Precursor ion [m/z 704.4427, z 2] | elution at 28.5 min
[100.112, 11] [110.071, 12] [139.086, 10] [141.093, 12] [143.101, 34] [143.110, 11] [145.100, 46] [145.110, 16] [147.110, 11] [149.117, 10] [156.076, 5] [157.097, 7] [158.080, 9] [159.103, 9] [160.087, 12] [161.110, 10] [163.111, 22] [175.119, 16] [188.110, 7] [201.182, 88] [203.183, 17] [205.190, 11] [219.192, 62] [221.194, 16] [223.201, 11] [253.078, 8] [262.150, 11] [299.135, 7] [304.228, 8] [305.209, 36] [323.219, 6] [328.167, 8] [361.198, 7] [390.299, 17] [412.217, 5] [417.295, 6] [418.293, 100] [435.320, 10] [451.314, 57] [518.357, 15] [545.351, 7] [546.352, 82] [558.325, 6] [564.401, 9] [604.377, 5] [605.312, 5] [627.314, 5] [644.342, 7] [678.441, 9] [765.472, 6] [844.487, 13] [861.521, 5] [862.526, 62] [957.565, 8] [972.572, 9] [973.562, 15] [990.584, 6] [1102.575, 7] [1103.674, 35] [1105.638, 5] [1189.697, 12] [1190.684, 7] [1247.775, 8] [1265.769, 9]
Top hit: [iTRAQ8plex]-LQPSNIK[iTRAQ8plex]
P(correct): 70%
Could also be: [iTRAQ8plex]-IQPSNLK[iTRAQ8plex] 25%
Neutral mass: 1406.871 Da
Interpreted peaks (top candidate): 418.29 b1 | 546.35 b2 | 862.53 y5 | 451.31 y1 | 305.21 whole tag | 390.30 a1 | 518.36 a2 | 973.56 y6-NH3 | 844.49 b5 | 564.40 y2 | 972.57 y6-H2O | 678.44 y3 | 957.57 b6 | 299.14 internal PSN | 990.58 y6 | 765.47 y4 | 412.22 internal PSNI

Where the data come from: The specimen is from Penaeus vannamei. Sample conditions: material: hepatopancreas; treatment: white spot syndrome virus infection; time: 12 h post infection. The protease here was trypsin. The spectra were recorded on Q Exactive HF.